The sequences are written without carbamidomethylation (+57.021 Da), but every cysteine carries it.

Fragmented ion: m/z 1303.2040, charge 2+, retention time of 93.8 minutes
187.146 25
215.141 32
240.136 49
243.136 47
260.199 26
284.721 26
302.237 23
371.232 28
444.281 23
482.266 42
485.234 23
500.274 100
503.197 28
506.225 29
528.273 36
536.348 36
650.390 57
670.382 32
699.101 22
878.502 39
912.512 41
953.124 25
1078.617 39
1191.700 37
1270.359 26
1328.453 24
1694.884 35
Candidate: IEKELEAVCQDVLSLLDNYLIK (confidence 90%)
Elemental formula: C116H193N27O38S | Theoretical neutral mass: 2604.3721 Da | Explained intensity: 61% | Bonds covered: 10 of 21 | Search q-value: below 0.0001 | Taxon: Homo sapiens | Observed mass: 2604.393 Da
Assignments:
260.199	y2
536.348	y4
650.390	y5
878.502	y7
1078.617	y9
1191.700	y10
243.136	b2
371.232	b3
500.274	b4
912.512	b8
482.266	b4-H2O
215.141	a2
503.197	int. VCQD
506.225	int. LDNY

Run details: The origin of the sample is Homo sapiens. Sample conditions: strain: MDA-MB-231; material: conditioned medium (secretome); health: breast cancer; time: 48 h conditioning. enzyme=trypsin. Mass spectrometer used: Q Exactive HF.